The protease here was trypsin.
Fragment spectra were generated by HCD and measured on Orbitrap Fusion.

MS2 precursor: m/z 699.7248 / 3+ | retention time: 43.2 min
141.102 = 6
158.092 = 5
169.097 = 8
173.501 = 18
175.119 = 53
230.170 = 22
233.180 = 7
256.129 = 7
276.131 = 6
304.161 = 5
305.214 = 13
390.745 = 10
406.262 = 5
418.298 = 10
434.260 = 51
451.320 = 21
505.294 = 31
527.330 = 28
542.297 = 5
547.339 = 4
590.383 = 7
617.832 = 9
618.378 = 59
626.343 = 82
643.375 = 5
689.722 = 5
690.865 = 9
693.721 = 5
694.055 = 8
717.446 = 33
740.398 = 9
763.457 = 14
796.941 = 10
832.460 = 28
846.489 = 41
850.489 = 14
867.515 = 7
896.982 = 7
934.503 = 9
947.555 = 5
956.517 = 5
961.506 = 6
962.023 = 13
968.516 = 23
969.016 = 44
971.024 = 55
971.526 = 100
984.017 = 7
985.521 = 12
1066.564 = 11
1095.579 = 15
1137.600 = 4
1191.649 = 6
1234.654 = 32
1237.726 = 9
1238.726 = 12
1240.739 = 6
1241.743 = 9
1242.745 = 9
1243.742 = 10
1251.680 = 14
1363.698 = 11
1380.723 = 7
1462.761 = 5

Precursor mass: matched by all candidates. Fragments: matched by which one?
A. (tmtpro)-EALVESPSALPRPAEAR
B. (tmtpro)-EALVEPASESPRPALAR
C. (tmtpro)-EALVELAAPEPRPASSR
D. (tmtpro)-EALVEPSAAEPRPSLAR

B.

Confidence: 99%
Fragment assignments: 175.12 (y1), 527.33 (y5), 390.75 (y7++), 867.52 (y8), 542.30 (y10++), 1251.68 (y12), 626.34 (y12++), 1380.72 (y13), 690.87 (y13++), 740.40 (y14++), 796.94 (y15++), 832.46 (y16++), 434.26 (b1), 505.29 (b2), 618.38 (b3), 717.45 (b4), 846.49 (b5), 962.02 (b16++), 158.09 (y1-NH3), 763.46 (y7-NH3), 850.49 (y8-NH3), 1066.56 (y10-NH3), 1137.60 (y11-NH3), 1234.65 (y12-NH3), 617.83 (y12-NH3++), 1363.70 (y13-NH3), 1462.76 (y14-NH3), 406.26 (a1), 590.38 (a3), 693.72 (precursor-H2O+++), 694.06 (precursor-NH3+++), 141.10 (int(PA-CO)), 169.10 (int(PA)), 256.13 (int(PAS)), 305.21 (intact tag)